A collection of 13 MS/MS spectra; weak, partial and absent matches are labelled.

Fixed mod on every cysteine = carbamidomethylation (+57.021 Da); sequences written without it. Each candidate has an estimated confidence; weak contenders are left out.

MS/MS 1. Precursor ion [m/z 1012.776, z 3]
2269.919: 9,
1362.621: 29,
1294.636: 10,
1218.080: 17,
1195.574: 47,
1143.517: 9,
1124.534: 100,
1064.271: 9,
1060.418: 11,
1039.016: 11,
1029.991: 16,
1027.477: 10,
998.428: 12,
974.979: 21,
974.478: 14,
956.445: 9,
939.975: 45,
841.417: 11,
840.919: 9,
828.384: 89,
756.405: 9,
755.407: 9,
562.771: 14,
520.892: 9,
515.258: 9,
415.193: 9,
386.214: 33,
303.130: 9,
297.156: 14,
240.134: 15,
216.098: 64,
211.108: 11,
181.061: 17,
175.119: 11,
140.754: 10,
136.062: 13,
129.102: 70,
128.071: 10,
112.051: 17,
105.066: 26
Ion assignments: none
ID: none found

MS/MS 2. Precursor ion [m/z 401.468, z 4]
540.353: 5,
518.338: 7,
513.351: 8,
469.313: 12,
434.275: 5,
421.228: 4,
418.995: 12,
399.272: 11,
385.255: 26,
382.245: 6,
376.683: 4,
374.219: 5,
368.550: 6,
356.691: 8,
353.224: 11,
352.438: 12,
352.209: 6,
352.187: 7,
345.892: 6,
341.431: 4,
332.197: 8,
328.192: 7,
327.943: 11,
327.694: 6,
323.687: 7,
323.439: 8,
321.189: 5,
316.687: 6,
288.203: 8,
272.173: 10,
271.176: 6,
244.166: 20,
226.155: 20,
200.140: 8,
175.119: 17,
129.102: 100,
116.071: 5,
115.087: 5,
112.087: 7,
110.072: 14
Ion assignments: none
ID: unknown

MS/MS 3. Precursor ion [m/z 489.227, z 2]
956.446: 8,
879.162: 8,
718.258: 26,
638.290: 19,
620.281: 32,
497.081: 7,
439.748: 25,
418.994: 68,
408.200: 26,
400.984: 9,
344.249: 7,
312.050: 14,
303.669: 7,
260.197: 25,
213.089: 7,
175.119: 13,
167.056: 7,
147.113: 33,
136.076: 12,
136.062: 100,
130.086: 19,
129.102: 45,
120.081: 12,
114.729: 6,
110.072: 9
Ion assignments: none
ID: no confident match

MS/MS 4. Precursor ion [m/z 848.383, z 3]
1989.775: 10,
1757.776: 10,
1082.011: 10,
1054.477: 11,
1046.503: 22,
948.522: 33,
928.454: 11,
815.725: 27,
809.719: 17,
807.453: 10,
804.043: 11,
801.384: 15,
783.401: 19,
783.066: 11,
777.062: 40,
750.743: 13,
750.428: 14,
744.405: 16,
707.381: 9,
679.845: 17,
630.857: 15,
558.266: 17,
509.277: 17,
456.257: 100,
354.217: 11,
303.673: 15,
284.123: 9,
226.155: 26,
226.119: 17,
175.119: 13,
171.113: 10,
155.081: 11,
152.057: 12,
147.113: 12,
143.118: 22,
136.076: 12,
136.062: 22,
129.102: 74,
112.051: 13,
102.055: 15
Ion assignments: none
ID: unidentified

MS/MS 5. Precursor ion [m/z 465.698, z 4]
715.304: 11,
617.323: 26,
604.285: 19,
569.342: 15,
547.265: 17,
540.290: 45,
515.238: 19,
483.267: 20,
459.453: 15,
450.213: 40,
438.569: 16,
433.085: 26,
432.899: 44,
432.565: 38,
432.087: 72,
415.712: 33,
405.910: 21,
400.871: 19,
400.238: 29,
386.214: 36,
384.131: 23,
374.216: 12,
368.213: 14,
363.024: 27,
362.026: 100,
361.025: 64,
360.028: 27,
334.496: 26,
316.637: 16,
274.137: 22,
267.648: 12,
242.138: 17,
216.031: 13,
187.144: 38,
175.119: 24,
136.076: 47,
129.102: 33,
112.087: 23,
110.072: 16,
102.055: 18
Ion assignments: none
ID: unassigned

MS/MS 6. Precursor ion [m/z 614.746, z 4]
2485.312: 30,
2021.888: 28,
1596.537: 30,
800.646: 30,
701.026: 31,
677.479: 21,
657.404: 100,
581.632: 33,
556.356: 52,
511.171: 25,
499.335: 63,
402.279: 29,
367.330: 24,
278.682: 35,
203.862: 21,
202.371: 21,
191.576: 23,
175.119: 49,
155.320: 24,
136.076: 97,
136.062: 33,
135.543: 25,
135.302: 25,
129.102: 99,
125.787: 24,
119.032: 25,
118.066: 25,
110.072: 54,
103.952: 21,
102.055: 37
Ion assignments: none
ID: no reliable match

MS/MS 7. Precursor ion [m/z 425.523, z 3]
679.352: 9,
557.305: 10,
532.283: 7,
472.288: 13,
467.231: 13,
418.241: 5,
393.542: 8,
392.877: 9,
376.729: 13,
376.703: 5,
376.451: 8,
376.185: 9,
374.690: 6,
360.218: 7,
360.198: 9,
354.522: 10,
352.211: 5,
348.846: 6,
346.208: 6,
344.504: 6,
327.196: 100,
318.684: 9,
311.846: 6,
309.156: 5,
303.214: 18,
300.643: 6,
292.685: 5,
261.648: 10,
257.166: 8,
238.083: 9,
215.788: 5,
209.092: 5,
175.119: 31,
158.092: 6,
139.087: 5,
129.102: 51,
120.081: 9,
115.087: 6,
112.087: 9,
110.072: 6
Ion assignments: none
ID: no confident match

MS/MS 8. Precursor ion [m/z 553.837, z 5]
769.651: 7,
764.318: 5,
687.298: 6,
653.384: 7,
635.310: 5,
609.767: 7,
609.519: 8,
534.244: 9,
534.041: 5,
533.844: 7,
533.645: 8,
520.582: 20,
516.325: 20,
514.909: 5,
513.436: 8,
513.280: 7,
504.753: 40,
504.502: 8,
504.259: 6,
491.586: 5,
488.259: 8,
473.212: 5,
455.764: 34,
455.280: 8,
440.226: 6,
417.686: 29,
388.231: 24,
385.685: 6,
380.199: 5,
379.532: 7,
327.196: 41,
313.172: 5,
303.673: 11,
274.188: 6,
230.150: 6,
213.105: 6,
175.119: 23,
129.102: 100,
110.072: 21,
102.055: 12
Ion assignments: none
ID: not identified

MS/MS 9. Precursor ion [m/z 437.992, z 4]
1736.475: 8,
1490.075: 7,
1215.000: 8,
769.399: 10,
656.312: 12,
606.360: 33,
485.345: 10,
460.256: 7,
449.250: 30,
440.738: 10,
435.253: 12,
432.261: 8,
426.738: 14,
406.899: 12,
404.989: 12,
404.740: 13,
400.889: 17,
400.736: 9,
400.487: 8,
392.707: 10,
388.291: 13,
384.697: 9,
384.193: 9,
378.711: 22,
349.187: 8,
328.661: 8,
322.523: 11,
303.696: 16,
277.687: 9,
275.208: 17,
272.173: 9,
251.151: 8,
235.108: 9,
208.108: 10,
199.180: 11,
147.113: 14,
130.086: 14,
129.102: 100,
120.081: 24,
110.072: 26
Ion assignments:
110.072	H immonium
120.081	F immonium
129.102	b(2) 2+
130.086	y(1)-NH3
147.113	y(1)
251.151	internal HL
275.208	y(2)
277.687	y(5)-H3PO4 2+
322.523	y(8) 3+
384.193	b(6)-NH3 2+
388.291	y(3)
392.707	b(6) 2+
426.738	y(7) 2+
440.738	b(7)-NH3 2+
449.250	b(7) 2+
485.345	y(4)
ID: KKDFQHLISS[+79.9663]PLKK
Posterior probability: 95%
Calculated monoisotopic mass: 1747.9386 Da; Cleavages seen: 7 of 13; Protein's organism: Homo sapiens

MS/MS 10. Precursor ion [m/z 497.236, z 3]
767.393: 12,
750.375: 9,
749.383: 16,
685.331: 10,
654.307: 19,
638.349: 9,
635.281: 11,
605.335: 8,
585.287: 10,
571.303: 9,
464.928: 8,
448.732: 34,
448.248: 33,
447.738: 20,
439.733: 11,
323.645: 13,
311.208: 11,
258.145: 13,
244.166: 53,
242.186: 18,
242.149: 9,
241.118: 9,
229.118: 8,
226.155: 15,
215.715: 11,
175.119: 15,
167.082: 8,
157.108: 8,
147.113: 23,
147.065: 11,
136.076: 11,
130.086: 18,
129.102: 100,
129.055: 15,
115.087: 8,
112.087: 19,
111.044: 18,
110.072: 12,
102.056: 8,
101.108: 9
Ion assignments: none
ID: no confident match

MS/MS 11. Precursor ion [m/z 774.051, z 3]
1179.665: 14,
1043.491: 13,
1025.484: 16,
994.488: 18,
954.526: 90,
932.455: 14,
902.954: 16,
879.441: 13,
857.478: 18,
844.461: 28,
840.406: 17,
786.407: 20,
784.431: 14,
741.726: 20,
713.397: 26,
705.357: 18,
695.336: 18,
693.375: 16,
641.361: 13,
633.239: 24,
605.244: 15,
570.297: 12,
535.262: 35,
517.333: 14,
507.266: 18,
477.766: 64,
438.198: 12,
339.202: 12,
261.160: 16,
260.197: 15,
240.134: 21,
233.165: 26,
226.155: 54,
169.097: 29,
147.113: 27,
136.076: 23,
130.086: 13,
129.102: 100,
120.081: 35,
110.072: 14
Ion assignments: none
ID: unknown

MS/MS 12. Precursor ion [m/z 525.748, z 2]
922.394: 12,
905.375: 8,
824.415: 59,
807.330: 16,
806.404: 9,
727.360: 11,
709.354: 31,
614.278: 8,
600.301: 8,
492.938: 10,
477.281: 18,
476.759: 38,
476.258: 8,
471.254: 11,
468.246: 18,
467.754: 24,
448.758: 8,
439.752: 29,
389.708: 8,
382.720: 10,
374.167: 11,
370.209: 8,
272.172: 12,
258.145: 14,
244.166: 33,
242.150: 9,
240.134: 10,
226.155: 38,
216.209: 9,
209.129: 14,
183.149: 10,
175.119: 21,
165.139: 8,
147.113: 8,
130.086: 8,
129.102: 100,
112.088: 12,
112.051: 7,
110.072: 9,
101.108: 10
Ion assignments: none
ID: not identified

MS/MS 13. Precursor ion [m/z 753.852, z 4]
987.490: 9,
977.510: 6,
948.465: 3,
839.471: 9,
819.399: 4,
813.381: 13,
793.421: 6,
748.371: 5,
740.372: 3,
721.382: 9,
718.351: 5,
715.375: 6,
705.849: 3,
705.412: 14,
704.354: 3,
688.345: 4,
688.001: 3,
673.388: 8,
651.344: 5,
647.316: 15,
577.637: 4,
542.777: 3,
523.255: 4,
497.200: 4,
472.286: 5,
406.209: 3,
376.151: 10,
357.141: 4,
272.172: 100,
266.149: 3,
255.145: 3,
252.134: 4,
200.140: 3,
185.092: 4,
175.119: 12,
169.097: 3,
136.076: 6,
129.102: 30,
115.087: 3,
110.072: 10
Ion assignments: none
ID: unknown

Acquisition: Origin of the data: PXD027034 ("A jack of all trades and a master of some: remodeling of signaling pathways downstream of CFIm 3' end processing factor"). The sample derives from Homo sapiens. Acquisition instrument: Q Exactive HF.